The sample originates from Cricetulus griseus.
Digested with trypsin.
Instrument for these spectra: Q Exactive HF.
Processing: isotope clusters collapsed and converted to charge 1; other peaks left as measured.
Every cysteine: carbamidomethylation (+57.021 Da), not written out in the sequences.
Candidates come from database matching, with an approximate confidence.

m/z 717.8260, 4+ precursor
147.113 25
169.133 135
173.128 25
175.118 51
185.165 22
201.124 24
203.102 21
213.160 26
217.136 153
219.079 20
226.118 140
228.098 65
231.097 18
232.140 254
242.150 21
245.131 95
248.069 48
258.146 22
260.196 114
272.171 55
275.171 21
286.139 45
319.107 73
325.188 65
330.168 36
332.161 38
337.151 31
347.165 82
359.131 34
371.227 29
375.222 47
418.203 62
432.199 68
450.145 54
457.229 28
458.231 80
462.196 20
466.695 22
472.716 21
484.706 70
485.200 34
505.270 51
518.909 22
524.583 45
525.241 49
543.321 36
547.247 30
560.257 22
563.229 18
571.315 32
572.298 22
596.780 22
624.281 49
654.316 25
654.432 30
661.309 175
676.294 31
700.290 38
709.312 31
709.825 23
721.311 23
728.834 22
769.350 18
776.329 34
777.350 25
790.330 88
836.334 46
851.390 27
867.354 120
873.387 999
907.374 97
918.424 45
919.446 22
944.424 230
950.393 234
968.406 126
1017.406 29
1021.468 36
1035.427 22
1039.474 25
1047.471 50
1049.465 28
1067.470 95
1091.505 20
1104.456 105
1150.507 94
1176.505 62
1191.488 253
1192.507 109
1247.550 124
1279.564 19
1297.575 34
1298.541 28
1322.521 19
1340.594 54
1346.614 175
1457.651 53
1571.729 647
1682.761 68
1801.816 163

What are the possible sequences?
KGHEENGDTVTEPQVAEEKNEEAN(+0.98)GR [high]

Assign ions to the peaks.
{"1571.729": "y14", "232.140": "y2", "950.393": "b9-H2O", "1346.614": "y12", "1801.816": "y16", "968.406": "b9", "1247.550": "y11", "867.354": "b8", "1067.470": "b10", "1150.507": "b11-H2O", "790.330": "y7", "347.165": "y3", "484.706": "b9²⁺", "1682.761": "y15-H2O", "325.188": "int(PQV)", "1176.505": "y10", "418.203": "y4", "1457.651": "y13-NH3", "175.118": "y1", "1047.471": "y9", "624.281": "y11²⁺", "525.241": "b10-H2O²⁺", "918.424": "y8", "524.583": "y14³⁺", "330.168": "int(VTE)", "1297.575": "b12", "676.294": "y6", "547.247": "y5", "1049.465": "b10-H2O", "777.350": "y14-H2O²⁺", "1039.474": "a10", "728.834": "y13-H2O²⁺", "1279.564": "b12-H2O"}

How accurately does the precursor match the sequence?
Against the calculated m/z of 717.8274, the error is -2.0 ppm.

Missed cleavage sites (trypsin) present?
Uncut after K1 and K19; total 2.

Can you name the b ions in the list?
b8, b9, b10 and b12.